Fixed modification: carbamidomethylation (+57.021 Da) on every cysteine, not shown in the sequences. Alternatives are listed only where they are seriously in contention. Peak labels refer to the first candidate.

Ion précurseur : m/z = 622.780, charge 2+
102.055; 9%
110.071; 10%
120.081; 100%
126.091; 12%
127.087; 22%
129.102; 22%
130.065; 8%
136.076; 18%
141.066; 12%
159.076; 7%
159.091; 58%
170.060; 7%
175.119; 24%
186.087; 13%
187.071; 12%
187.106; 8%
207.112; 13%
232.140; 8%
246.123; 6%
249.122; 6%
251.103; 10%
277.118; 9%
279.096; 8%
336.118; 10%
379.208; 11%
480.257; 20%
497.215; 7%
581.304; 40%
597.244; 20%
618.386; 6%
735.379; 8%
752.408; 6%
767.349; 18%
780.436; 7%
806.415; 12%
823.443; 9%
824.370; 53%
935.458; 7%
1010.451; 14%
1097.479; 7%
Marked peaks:
* 120.081 = F immonium
* 159.091 = W immonium
* 175.119 = y(1)
* 207.112 = a(2)
* 497.215 = y(8)-NH3++
* 597.244 = y(4)
* 767.349 = y(6)
* 824.370 = y(7)
* 1010.451 = y(8)
* 1097.479 = y(9)
Assignment: FSWGGIFCDR, probability 99%
Molecular formula: C57H77N15O15S; Calculated monoisotopic mass: 1243.5444 Da; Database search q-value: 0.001; Source protein: Uncharacterized protein (SCO1089, Q9K3Q9)

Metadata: The specimen is from Streptomyces coelicolor. Sample conditions: strain: M145; material: mycelium cells; medium: TSB with 50 mM glucose; time: log phase, 2 days. Proteins were digested with trypsin. Acquired on Q Exactive HF-X with HCD.